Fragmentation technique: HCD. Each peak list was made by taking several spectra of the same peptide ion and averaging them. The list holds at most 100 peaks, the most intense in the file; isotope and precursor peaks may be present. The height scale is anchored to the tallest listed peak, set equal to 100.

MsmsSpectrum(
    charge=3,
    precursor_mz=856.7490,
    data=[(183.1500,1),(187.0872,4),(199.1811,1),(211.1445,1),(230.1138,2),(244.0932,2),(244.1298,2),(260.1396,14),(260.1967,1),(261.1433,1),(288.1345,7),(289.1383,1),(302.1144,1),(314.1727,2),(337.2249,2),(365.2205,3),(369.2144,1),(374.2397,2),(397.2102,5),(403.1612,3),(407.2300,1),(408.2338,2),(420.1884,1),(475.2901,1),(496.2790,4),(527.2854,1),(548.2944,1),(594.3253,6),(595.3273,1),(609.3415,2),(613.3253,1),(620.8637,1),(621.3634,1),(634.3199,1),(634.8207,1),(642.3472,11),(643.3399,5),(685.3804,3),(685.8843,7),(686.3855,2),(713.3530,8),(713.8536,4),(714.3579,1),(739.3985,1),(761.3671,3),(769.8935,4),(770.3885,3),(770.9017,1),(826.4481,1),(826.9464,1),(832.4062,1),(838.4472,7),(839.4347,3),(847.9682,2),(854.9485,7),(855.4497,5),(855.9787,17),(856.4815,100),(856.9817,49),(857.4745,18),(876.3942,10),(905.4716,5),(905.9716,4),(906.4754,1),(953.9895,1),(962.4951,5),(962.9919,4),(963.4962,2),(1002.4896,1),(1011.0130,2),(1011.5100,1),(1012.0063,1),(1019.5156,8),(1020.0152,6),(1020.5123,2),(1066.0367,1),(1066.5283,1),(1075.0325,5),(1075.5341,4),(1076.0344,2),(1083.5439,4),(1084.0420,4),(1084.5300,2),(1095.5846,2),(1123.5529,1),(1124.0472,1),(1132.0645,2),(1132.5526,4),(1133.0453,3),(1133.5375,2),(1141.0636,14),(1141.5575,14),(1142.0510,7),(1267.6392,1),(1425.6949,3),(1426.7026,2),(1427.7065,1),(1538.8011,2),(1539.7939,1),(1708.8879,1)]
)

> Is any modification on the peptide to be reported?
No, there is none to report.

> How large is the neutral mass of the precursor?
Subtract 1.00728 from the m/z and multiply the result by 3: 2567.225 Da.

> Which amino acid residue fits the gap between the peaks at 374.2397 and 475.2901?
The gap equals 101.0504 and corresponds to threonine (T), which has a residue mass of 101.0477.

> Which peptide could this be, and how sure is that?
TWDQNNTGLIGTGDRAETYTGGLK, 0.99

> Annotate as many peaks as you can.
DQ internal (244.0932); a2 (260.1396); y2 (260.1967); a2 M+1 (261.1433); b2 (288.1345); b2 M+1 (289.1383); WD internal (302.1144); y4 (374.2397); b3 (403.1612); y5 (475.2901); y10²⁺ (548.2944); y12²⁺ (634.3199); y12²⁺ M+1 (634.8207); y14²⁺ (713.3530); y14²⁺ M+1 (713.8536); y14²⁺ M+2 (714.3579); y7 (739.3985); y15²⁺ (769.8935); y15²⁺ M+1 (770.3885); y15²⁺ M+2 (770.9017); y17²⁺ (854.9485); y17²⁺ M+1 (855.4497); y18²⁺ (905.4716); y18²⁺ M+1 (905.9716); y18²⁺ M+2 (906.4754); y19-NH3²⁺ (953.9895); y19²⁺ (962.4951); y19²⁺ M+1 (962.9919); y19²⁺ M+2 (963.4962); y20-NH3²⁺ (1011.0130); y20-NH3²⁺ M+1 (1011.5100); y20-NH3²⁺ M+2 (1012.0063); y20²⁺ (1019.5156); y20²⁺ M+1 (1020.0152); y20²⁺ M+2 (1020.5123); y21-NH3²⁺ (1075.0325); y21-NH3²⁺ M+1 (1075.5341); y21-NH3²⁺ M+2 (1076.0344); y21²⁺ (1083.5439); y21²⁺ M+1 (1084.0420); y21²⁺ M+2 (1084.5300); y10 (1095.5846); y22-H2O²⁺ (1132.0645); y22-NH3²⁺ (1132.5526); y22-NH3²⁺ M+1 (1133.0453); y22-NH3²⁺ M+2 (1133.5375); y22²⁺ (1141.0636); y22²⁺ M+1 (1141.5575); y22²⁺ M+2 (1142.0510); y12 (1267.6392); y14 (1425.6949); y14 M+1 (1426.7026); y14 M+2 (1427.7065); y17 (1708.8879)

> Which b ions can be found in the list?
b2 and b3.

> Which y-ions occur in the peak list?
y2, y4, y5, y7, y10, y12, y14, y15, y17, y18, y19, y20, y21 and y22.